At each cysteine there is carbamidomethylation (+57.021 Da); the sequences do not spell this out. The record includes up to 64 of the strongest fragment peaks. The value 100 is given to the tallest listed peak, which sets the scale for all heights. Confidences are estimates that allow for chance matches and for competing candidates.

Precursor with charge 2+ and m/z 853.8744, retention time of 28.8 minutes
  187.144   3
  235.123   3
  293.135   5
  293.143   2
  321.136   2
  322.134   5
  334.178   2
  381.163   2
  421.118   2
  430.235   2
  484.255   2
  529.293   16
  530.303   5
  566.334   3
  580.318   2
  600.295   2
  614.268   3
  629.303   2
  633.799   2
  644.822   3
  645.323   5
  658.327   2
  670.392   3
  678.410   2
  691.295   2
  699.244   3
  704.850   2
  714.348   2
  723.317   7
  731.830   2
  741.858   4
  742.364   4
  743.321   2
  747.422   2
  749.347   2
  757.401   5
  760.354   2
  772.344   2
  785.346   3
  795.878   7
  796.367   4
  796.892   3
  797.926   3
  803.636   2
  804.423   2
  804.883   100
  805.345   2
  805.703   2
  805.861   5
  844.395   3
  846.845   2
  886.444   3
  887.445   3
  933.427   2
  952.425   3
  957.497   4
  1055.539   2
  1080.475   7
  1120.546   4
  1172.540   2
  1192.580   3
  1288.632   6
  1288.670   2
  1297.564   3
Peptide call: GS(ph)GHPAYAEVEPVGEK
ID confidence: 99%
Calculated mass: 1705.7349 Da; Mass error: -0.4 ppm; Explained intensity: 55%; Protein match: Plexin domain-containing protein 2 (PLXDC2, Q6UX71); Taxon: Homo sapiens; Observed mass: 1705.734 Da; Order not shown by the fragments: G1-S2, G3-H4, P5-A6, Y7-A8, P12-K16
Marked peaks:
ion	m/z
y5	529.293
y6	658.327
y7	757.401
y8	886.444
y10	1120.546
y12	1288.632
y12^2	644.822
y14^2	741.858
b8-98	723.317
b11-98	1080.475
b15-98^2	731.830
p-98^2	804.883
y12^2 M+1	645.323
y14^2 M+1	742.364

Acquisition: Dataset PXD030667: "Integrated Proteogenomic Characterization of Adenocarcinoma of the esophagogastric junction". The sample was sourced from Homo sapiens. Digest: trypsin. Data acquired on autoflex.